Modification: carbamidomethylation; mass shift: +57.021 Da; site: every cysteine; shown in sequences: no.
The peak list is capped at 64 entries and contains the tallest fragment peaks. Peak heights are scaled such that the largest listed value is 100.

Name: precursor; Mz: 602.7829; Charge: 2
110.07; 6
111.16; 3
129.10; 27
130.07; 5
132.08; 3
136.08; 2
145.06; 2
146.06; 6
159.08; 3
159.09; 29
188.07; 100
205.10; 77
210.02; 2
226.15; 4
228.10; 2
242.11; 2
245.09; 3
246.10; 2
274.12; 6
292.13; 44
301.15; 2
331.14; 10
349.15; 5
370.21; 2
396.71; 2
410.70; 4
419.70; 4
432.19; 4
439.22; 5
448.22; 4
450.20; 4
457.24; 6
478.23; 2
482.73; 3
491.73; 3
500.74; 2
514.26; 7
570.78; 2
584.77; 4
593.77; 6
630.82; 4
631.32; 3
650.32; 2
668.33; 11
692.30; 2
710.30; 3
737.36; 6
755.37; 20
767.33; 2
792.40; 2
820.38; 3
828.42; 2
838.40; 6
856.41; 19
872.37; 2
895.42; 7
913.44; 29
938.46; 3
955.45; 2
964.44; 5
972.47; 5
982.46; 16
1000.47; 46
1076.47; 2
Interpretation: KPGSSGPGSTGSW
Confidence in the match: secure, 99%
Could also be: -
Modified residues: none
Formula: C51H77N15O19
Error: -0.6 ppm
Explained intensity: 64%
Protein match: Fibrinogen alpha chain (FGA, P02671)
Location: 322-334
Organism: Homo sapiens
Residues the ladder does not order: K1-P2, G3-S4, P7-G8
Annotated peaks: internal GS 145.06, internal TG 159.08, imm W 159.09, y1 205.10, b2 226.15, internal PGS 242.11, y2-H2O 274.12, y2 292.13, y3-H2O 331.14, y3 349.15, b4 370.21, b10-H2O 2+ 419.70, y4-H2O 432.19, b11-H2O 2+ 448.22, y4 450.20, b5 457.24, b12-H2O 2+ 491.73, b12 2+ 500.74, b6 514.26, parent-H2O 2+ 593.77, b8-H2O 650.32, b8 668.33, b9-H2O 737.36, b9 755.37, a10 828.42, b10-H2O 838.40, b10 856.41, b11-H2O 895.42, b11 913.44, a12 972.47, b12-H2O 982.46, b12 1000.47

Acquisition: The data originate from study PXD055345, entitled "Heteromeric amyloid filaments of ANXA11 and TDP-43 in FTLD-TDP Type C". The sample was obtained from Homo sapiens. Conditions of this sample: material: prefrontal cortex, sarkosyl-insoluble filament extract; clinical group: FTLD-TDP type C; extract: sarkosyl-insoluble, chymotrypsin digest; fraction: 3. Protein digestion was performed with chymotrypsin. How were the spectra acquired? On Q Exactive Plus, using HCD.